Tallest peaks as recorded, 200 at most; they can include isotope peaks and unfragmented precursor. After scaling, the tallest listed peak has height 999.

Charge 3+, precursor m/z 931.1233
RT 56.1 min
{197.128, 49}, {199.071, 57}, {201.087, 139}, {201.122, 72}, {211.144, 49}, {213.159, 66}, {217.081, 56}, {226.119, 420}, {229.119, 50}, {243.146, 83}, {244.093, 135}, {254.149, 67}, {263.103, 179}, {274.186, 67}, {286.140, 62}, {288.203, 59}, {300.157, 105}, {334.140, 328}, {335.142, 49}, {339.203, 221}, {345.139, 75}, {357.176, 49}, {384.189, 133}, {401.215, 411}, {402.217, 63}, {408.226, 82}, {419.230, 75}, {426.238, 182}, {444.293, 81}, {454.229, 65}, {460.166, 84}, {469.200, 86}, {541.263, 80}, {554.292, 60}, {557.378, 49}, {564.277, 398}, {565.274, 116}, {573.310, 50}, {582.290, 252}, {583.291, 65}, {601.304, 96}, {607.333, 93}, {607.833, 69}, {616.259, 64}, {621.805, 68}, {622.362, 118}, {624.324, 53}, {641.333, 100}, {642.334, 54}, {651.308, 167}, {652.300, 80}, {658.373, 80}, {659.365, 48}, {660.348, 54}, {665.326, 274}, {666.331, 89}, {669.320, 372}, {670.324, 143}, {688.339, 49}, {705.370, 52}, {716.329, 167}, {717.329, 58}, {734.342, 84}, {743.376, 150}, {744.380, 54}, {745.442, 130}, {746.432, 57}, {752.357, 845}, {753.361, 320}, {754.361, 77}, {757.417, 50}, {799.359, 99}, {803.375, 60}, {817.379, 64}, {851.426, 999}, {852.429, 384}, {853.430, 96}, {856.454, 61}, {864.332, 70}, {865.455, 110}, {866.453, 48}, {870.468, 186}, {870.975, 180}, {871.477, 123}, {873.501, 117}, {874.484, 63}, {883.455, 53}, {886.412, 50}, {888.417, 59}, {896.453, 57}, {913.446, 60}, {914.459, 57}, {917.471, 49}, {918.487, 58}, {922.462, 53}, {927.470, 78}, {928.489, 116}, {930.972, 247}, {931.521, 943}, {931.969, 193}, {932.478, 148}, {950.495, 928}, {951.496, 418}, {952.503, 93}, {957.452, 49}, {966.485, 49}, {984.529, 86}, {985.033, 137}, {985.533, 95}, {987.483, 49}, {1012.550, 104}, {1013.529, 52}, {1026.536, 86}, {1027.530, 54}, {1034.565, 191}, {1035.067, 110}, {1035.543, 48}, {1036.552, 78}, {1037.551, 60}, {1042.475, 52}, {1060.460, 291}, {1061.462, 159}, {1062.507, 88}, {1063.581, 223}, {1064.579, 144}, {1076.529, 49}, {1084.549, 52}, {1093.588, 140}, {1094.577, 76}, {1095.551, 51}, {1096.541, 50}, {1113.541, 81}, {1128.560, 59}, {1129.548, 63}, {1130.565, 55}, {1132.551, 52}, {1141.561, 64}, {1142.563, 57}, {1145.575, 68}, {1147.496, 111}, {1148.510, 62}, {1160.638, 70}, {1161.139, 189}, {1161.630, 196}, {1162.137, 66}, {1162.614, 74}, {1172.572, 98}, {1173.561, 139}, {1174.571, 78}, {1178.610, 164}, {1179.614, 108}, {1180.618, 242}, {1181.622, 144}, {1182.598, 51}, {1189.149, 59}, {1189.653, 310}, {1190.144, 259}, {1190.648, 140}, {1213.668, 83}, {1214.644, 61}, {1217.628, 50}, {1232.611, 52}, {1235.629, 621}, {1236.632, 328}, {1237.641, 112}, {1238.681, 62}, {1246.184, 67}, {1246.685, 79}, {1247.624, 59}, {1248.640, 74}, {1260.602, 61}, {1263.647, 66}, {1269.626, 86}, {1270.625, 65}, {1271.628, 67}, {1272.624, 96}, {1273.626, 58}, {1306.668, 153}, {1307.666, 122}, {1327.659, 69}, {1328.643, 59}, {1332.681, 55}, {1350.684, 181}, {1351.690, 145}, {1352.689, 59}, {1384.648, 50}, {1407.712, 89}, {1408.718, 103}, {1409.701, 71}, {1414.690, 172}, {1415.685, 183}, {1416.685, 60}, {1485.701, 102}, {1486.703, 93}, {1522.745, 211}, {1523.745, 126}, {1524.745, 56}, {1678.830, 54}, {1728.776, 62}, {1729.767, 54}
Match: DGAPQLSPVTM(+15.99)GVDTAGDIVVSTYPER 99%
Mods: oxidation on M11
Mass error: +3.5 ppm
Cleavages seen: 18 of 26
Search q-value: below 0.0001
Source protein: ATP binding protein (FRAAL1291, Q0RR70)
Position in protein: 34-60
Species: Frankia alni
Annotation: internal PV = 197.13, internal DT-H2O = 199.07, internal LS = 201.12, internal IV = 213.16, internal DT = 217.08, internal PQ = 226.12, internal DI = 229.12, b3+ = 244.09, internal GDI = 286.14, internal PQL = 339.20, internal DTAG = 345.14, internal AGDI = 357.18, y3-NH3+ = 384.19, y3+ = 401.22, y3+ isotope = 402.22, internal PQLS = 426.24, b5+ = 469.20, a6+ = 554.29, y4+ = 564.28, b6+ = 582.29, b6+ isotope = 583.29, internal PVTM(+15.99)GV = 601.30, b7-H2O+ = 651.31, b7-NH3+ = 652.30, y5+ = 665.33, y5+ isotope = 666.33, b7+ = 669.32, b7+ isotope = 670.32, y6-H2O+ = 734.34, y6+ = 752.36, y6+ isotope = 753.36, y6+ 2nd isotope = 754.36, y7+ = 851.43, y7+ isotope = 852.43, y7+ 2nd isotope = 853.43, y17++ = 913.45, y8+ = 950.50, y8+ isotope = 951.50, y8+ 2nd isotope = 952.50, b10+ = 966.49, y9+ = 1063.58, y9+ isotope = 1064.58, y21-H2O++ = 1096.54, y10+ = 1178.61, y10+ isotope = 1179.61, y11-H2O+ = 1217.63, y11+ = 1235.63, y11+ isotope = 1236.63, y11+ 2nd isotope = 1237.64, b13+ = 1269.63, b13+ isotope = 1270.63, b13+ 2nd isotope = 1271.63, b13+ 3rd isotope = 1272.62, y12+ = 1306.67, y12+ isotope = 1307.67, b14+ = 1384.65, y13+ = 1407.71, y13+ isotope = 1408.72, b15+ = 1485.70, b15+ isotope = 1486.70, y14+ = 1522.75, y14+ isotope = 1523.75, y14+ 2nd isotope = 1524.75, y16+ = 1678.83, b18+ = 1728.78, b18+ isotope = 1729.77

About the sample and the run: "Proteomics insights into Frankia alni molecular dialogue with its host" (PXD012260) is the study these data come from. Sample species: Frankia alni ACN14a. Proteolysis: trypsin. Measured on Q Exactive.